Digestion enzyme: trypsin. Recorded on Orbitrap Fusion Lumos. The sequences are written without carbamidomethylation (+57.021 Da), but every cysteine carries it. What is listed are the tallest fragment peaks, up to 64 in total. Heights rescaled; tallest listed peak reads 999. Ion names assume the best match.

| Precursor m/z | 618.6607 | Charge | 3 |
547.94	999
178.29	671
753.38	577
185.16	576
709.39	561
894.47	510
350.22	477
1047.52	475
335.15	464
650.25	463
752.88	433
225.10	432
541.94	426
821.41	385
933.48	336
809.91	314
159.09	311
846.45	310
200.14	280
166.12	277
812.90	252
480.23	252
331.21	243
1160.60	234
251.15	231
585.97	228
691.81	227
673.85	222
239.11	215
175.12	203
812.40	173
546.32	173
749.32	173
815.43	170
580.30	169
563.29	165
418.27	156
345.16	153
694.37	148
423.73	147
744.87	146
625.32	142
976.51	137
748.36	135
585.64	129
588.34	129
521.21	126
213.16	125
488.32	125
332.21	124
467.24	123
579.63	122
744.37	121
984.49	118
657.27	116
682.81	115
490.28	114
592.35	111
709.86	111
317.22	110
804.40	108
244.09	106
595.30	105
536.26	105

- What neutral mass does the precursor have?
  1852.960 Da; that is (m/z − 1.00728) times 3.

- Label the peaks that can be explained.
  317.22,y3
418.27,y4
546.32,y5
709.39,y6
846.45,y7
423.73,y7++
933.48,y8
467.24,y8++
1047.52,y9
1160.60,y10
673.85,y11++
752.88,y13++
821.41,y14++
547.94,y14+++
585.64,y15+++
213.16,b2
350.22,b3
694.37,b6
744.37,y13-NH3++
812.40,y14-H2O++
332.21,b3-H2O
490.28,b5-H2O
185.16,a2
345.16,SAW internal
159.09,W immonium
585.97,y15+++ iso1
744.87,y13-NH3++ iso1
753.38,y13++ iso1
812.90,y14-H2O++ iso1

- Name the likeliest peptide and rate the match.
  VLHSAWLNSHYQTGLK
Probability correct: 99%